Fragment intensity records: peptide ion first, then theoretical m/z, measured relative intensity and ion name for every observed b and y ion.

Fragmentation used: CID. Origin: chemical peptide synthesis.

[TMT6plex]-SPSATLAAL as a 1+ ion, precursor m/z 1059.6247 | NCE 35
<peaks>
317.202;3 (b1+)
501.287;5 (b3+)
572.324;14 (b4+)
673.372;35 (b5+)
743.430;12 (y8+)
786.456;58 (b6+)
857.493;100 (b7+)
928.530;86 (b8+)
</peaks>

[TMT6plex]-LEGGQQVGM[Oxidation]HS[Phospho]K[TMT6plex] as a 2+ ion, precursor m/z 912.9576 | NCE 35
<peaks>
343.254;12 (b1+)
376.276;76 (y1+)
472.297;77 (b2+)
492.233;2 (y6++)
529.318;7 (b3+)
543.274;16 (y2+)
556.262;3 (y7++)
586.340;17 (b4+)
620.291;1 (y8++)
641.824;12 (b10++)
648.802;5 (y9++)
677.313;10 (y10++)
680.333;23 (y3+)
714.398;36 (b5+)
725.323;16 (b11++)
741.834;13 (y11++)
827.368;38 (y4+)
842.457;100 (b6+)
884.390;83 (y5+)
941.525;67 (b7+)
983.458;16 (y6+)
998.547;28 (b8+)
1145.582;21 (b9+)
1239.575;6 (y8+)
1282.641;35 (b10+)
1296.597;7 (y9+)
1353.618;40 (y10+)
1449.640;6 (b11+)
1482.661;9 (y11+)
</peaks>

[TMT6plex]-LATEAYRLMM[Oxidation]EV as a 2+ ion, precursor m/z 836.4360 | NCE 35
<peaks>
343.254;31 (b1+)
394.164;4 (y3+)
397.699;1 (y6++)
414.291;21 (b2+)
515.339;12 (b3+)
517.795;20 (b7++)
525.205;5 (y4+)
574.337;8 (b8++)
579.270;1 (y9++)
629.794;3 (y10++)
638.289;7 (y5+)
639.858;25 (b9++)
644.382;51 (b4+)
665.312;9 (y11++)
713.375;29 (b10++)
715.419;24 (b5+)
777.896;100 (b11++)
794.390;20 (y6+)
878.482;13 (b6+)
957.453;11 (y7+)
1028.490;24 (y8+)
1034.583;9 (b7+)
1147.667;5 (b8+)
1157.533;12 (y9+)
1258.581;21 (y10+)
1278.708;8 (b9+)
1329.618;29 (y11+)
1425.743;3 (b10+)
1554.786;1 (b11+)
</peaks>

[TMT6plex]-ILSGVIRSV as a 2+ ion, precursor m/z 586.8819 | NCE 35
<peaks>
205.118;4 (y2+)
315.700;26 (y6++)
343.254;47 (b1+)
361.219;4 (y3+)
415.758;2 (y8++)
456.338;30 (b2+)
474.303;6 (y4+)
484.826;82 (b7++)
528.342;38 (b8++)
543.370;15 (b3+)
600.392;22 (b4+)
630.393;17 (y6+)
699.460;82 (b5+)
717.425;49 (y7+)
812.544;43 (b6+)
830.509;100 (y8+)
</peaks>

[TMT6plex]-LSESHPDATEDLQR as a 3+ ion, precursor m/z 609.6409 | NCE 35
<peaks>
175.119;4 (y1+)
303.178;2 (y2+)
381.193;1 (y6++)
392.214;37 (b5++)
416.262;39 (y3+)
430.286;3 (b2+)
440.740;3 (b6++)
474.225;1 (y8++)
498.253;30 (b7++)
522.751;95 (y9++)
531.289;20 (y4+)
533.772;11 (b8++)
559.329;31 (b3+)
584.296;9 (b9++)
591.281;33 (y10++)
634.797;43 (y11++)
646.361;6 (b4+)
648.817;6 (b10++)
660.331;12 (y5+)
699.318;2 (y12++)
706.331;48 (b11++)
761.379;16 (y6+)
762.873;6 (b12++)
783.420;76 (b5+)
826.902;100 (b13++)
832.416;26 (y7+)
947.443;15 (y8+)
1044.496;41 (y9+)
</peaks>

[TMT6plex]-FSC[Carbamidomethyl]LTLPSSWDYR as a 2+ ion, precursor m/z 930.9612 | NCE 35
<peaks>
338.182;91 (y2+)
377.239;16 (b1+)
453.209;2 (y3+)
464.271;10 (b2+)
562.772;2 (y9++)
619.314;3 (y10++)
624.301;25 (b3+)
639.289;3 (y4+)
699.330;1 (y11++)
726.321;6 (y5+)
737.385;33 (b4+)
742.846;3 (y12++)
813.353;10 (y6+)
838.433;82 (b5+)
910.405;97 (y7+)
951.517;85 (b6+)
1023.489;27 (y8+)
1048.570;6 (b7+)
1124.537;35 (y9+)
1135.602;7 (b8+)
1222.634;5 (b9+)
1237.621;15 (y10+)
1397.652;13 (y11+)
1408.713;3 (b10+)
1484.684;30 (y12+)
1523.740;100 (b11+)
1686.803;7 (b12+)
</peaks>

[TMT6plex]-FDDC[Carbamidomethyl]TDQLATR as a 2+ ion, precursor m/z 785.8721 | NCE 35
<peaks>
347.204;3 (y3+)
377.239;9 (b1+)
460.288;2 (y4+)
482.729;2 (y8++)
492.266;48 (b2+)
588.346;100 (y5+)
607.292;75 (b3+)
703.373;4 (y6+)
767.323;12 (b4+)
804.421;4 (y7+)
868.371;6 (b5+)
964.452;68 (y8+)
983.398;98 (b6+)
1079.479;49 (y9+)
1111.456;13 (b7+)
1194.505;13 (y10+)
1224.540;9 (b8+)
1295.578;8 (b9+)
1396.625;7 (b10+)
</peaks>

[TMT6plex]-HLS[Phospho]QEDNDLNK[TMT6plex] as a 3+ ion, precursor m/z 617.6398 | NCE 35
<peaks>
245.663;1 (y2++)
302.205;1 (y3++)
359.718;1 (y4++)
367.229;6 (b1+)
376.276;41 (y1+)
416.740;2 (y5++)
452.710;8 (b5++)
474.253;7 (y6++)
480.313;9 (b2+)
490.319;100 (y2+)
510.223;21 (b6++)
538.775;6 (y7++)
567.245;68 (b7++)
602.804;11 (y8++)
603.403;49 (y3+)
624.758;82 (b8++)
647.312;3 (b3+)
681.300;65 (b9++)
686.303;3 (y9++)
718.430;15 (y4+)
738.322;29 (b10++)
742.845;2 (y10++)
775.370;4 (b4+)
832.473;10 (y5+)
904.413;5 (b5+)
947.500;5 (y6+)
1019.440;4 (b6+)
1076.542;7 (y7+)
1133.483;1 (b7+)
</peaks>

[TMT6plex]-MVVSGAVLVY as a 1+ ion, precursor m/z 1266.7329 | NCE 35
<peaks>
460.279;3 (b2+)
559.348;6 (b3+)
646.380;3 (b4+)
703.401;5 (b5+)
774.438;18 (b6+)
873.507;38 (b7+)
986.591;53 (b8+)
1085.659;100 (b9+)
</peaks>

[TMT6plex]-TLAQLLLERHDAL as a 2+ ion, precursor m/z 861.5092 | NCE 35
<peaks>
331.218;5 (b1+)
444.302;5 (b2+)
455.225;2 (y4+)
515.339;7 (b3+)
604.343;1 (y10++)
611.326;9 (y5+)
634.400;12 (b9++)
639.862;2 (y11++)
643.398;12 (b4+)
696.404;3 (y12++)
702.930;8 (b10++)
740.369;7 (y6+)
756.482;11 (b5+)
760.443;100 (b11++)
795.962;34 (b12++)
869.566;9 (b6+)
966.537;7 (y8+)
982.650;6 (b7+)
1079.621;5 (y9+)
1111.692;9 (b8+)
1207.679;6 (y10+)
1267.794;4 (b9+)
1278.716;8 (y11+)
1391.801;8 (y12+)
</peaks>

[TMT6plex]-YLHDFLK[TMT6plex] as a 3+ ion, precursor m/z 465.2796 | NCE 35
<peaks>
322.192;21 (b3++)
376.276;46 (y1+)
379.705;100 (b4++)
393.234;2 (b1+)
444.761;3 (y5++)
453.240;45 (b5++)
489.360;48 (y2+)
501.303;3 (y6++)
506.318;24 (b2+)
509.782;11 (b6++)
636.428;30 (y3+)
643.377;9 (b3+)
751.455;18 (y4+)
758.403;3 (b4+)
</peaks>

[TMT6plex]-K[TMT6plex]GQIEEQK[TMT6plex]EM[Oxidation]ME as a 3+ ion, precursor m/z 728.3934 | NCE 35
<peaks>
279.101;3 (y2+)
294.218;4 (b1++)
322.728;4 (b2++)
386.758;15 (b3++)
426.136;1 (y3+)
443.300;16 (b4++)
507.821;53 (b5++)
555.179;3 (y4+)
572.342;52 (b6++)
585.273;1 (y7++)
587.428;100 (b1+)
636.372;82 (b7++)
644.450;4 (b2+)
649.794;8 (y8++)
706.336;8 (y9++)
772.508;5 (b3+)
798.876;4 (y11++)
815.001;29 (b8++)
879.522;29 (b9++)
885.592;4 (b4+)
912.437;10 (y5+)
953.040;5 (b10++)
1014.635;66 (b5+)
1018.560;3 (b11++)
1040.495;5 (y6+)
1143.677;4 (b6+)
1169.538;7 (y7+)
1298.581;5 (y8+)
</peaks>

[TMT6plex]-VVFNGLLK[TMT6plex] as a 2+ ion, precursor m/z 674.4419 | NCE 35
<peaks>
329.239;69 (b1+)
330.236;4 (y4++)
376.276;51 (y1+)
428.307;57 (b2+)
489.360;37 (y2+)
575.375;29 (b3+)
602.444;12 (y3+)
659.465;100 (y4+)
689.418;20 (b4+)
746.440;14 (b5+)
773.508;29 (y5+)
859.524;24 (b6+)
920.577;57 (y6+)
972.608;24 (b7+)
1019.645;55 (y7+)
</peaks>